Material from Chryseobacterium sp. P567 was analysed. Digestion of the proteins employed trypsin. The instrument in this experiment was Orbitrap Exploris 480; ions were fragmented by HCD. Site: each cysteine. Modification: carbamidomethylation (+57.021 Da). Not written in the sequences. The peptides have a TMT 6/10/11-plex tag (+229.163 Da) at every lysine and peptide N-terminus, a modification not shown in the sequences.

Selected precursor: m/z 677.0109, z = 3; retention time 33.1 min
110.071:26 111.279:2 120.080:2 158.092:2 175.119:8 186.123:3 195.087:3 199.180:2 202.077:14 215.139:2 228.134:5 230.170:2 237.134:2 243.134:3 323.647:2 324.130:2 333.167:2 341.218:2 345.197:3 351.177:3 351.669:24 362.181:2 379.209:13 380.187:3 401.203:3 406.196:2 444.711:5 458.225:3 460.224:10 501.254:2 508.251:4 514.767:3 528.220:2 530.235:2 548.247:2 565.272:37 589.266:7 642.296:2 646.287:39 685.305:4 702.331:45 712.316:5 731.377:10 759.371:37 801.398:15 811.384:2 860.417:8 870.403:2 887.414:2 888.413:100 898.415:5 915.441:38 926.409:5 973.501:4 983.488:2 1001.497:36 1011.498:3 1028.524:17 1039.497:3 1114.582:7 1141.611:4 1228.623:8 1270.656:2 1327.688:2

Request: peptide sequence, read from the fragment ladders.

The uncharged mass of the precursor at m/z 677.0109 (3+) is 2028.011 Da.

y ladder, starting at 19.018 for water plus a proton, read from the C-terminus:
y1 175.119: +156.101 = R
y3 379.209: +204.090 = a gap (could be F + G, in either order)
y4 508.251: +129.042 = E
y5 565.272: +57.021 = G
y6 702.331: +137.059 = H
y7 801.398: +99.067 = V
y8 915.441: +114.043 = N
y9 1028.524: +113.083 = L/I
y10 1141.611: +113.087 = L/I
y11 1270.656: +129.045 = E
Beyond the last y ion, up to the whole peptide (MH+): 758.36 = a gap, left open

b series, read from the N-terminus, beginning at a proton (1.007):
b1 345.197: +344.190 = D with the terminal +229.16
b2 460.224: +115.027 = D
b3 589.266: +129.042 = E
b4 646.287: +57.021 = G
b5 759.371: +113.084 = L/I
b6 888.413: +129.042 = E
b7 1001.497: +113.084 = L/I
b8 1114.582: +113.085 = L/I
b9 1228.623: +114.041 = N
b10 1327.688: +99.065 = V

Putting the steps together: DDEGLELLNVHGE<204.090>R. This is not a full sequence. Each L may be isoleucine.

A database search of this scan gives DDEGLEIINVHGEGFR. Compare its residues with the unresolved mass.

204.090: GF, 204.090 by calculation
The whole peptide comes to 2028.012 Da, against 2028.011 measured.

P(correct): 99%
Ion assignments:
110.071	H immonium
120.080	F immonium
158.092	y1-NH3
175.119	y1
195.087	int HG
215.139	int LE-CO
228.134	int IN
230.170	cleaved tag
237.134	int VH
243.134	int LE
324.130	int HGE
341.218	int IIN
345.197	b1
351.177	int NVH
351.669	y6^2
362.181	y3-NH3
379.209	y3
401.203	y7^2
458.225	y8^2
460.224	b2
508.251	y4
514.767	y9^2
548.247	y5-NH3
565.272	y5
589.266	b3
646.287	b4
685.305	y6-NH3
702.331	y6
731.377	a5
759.371	b5
801.398	y7
860.417	a6
870.403	b6-H2O
888.413	b6
898.415	y8-NH3
915.441	y8
973.501	a7
983.488	b7-H2O
1001.497	b7
1011.498	y9-NH3
1028.524	y9
1114.582	b8
1141.611	y10
1228.623	b9
1270.656	y11
1327.688	b10